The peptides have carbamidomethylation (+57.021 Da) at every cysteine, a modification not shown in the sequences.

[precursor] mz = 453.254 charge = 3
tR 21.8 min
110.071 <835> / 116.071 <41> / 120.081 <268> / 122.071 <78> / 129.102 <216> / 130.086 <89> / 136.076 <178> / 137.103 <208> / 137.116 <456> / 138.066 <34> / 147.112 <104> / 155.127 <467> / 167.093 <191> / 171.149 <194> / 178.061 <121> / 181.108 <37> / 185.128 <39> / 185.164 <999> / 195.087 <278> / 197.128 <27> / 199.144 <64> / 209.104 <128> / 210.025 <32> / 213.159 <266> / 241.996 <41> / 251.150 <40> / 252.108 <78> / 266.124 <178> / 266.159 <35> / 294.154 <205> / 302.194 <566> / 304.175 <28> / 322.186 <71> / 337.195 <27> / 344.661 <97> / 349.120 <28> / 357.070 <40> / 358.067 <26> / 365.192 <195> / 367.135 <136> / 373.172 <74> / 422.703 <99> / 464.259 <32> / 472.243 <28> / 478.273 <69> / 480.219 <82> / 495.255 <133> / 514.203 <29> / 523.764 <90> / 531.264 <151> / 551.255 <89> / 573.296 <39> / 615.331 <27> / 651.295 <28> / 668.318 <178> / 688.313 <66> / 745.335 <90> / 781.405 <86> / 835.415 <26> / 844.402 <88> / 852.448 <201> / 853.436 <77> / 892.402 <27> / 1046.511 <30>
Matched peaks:
ion	m/z
y1 +K(+8)	155.127
y2 +F	302.194
y4 +ND	531.264
y5 +H	668.318
y6 +I	781.405
y7 +A	852.448
y8 2+ +H	495.255
y9 +G	1046.511
y9 2+	523.764
y10 2+ +V	573.296
b2 +IV	213.159
y1-H2O	137.116
y5-NH3	651.295
y7-NH3	835.415
a2	185.164
int(GH-CO)	167.093
int(VV-CO)	171.149
int(HA-CO)	181.108
int(AI)	185.128
int(GH)	195.087
int(VV)	199.144
int(HA)	209.104
int(IH)	251.150
int(HN)	252.108
int(GHA)	266.124
int(VGH)	294.154
int(HAI)	322.186
int(IHN)	365.192
int(HND)	367.135
int(IHND)	480.219
int(HNDF)	514.203
H immonium	110.071
F immonium	120.081
Proposed peptides:
1. IVVGHAIHNDFK(+8) 0.99
Explained intensity: 75%
Neutral mass: 1356.740 Da

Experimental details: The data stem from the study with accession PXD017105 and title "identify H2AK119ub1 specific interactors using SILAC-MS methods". Sampled organism(s): Homo sapiens. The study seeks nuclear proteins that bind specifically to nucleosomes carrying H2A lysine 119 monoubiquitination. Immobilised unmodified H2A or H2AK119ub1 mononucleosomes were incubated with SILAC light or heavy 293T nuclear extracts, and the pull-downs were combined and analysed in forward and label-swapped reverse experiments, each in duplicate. Recorded for this sample: strain: HEK293T; material: nuclear extract pull-down; extract: mononucleosome pull-down, in-gel digest; bait: H2AK119ub1 mononucleosome and unmodified H2A mononucleosome mixed. The digest was prepared with trypsin. Fragment spectra were generated by HCD and measured on Q Exactive.